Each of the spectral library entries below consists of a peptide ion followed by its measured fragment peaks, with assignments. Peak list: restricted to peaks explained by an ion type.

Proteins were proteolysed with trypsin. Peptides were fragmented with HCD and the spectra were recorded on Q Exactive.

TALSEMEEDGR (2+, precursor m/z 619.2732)
BEGIN PEAKS
• 102.0554[10%] "immonium E"
• 145.0973[52%] "a2"
• 157.1337[5%] "int. AL-CO"
• 173.0923[79%] "b2"
• 173.1288[5%] "int. LS-CO"
• 175.1196[5%] "y1"
• 183.1126[2%] "int. LS-H2O"
• 185.1292[3%] "int. AL"
• 189.0865[2%] "int. SE-CO"
• 199.0708[1%] "int. SE-H2O"
• 201.1237[11%] "int. LS"
• 217.0818[9%] "int. SE"
• 232.1407[31%] "y2"
• 245.0772[4%] "int. ED"
• 261.0909[2%] "int. EM"
• 268.1656[2%] "b3-H2O"
• 286.1772[12%] "b3"
• 312.1565[4%] "int. LSE-H2O"
• 330.1680[3%] "int. LSE"
• 347.1674[7%] "y3"
• 355.1988[4%] "b4-H2O"
• 373.2089[4%] "b4"
• 476.2110[11%] "y4"
• 587.2430[4%] "y5-H2O"
• 605.2521[22%] "y5"
• 736.2943[38%] "y6"
• 847.3264[6%] "y7-H2O"
• 865.3393[32%] "y7"
• 934.3541[5%] "y8-H2O"
• 952.3687[100%] "y8"
• 1047.4392[4%] "y9-H2O"
• 1065.4545[40%] "y9"
• 1136.4849[2%] "y10"
END PEAKS
Estimated probability: 99%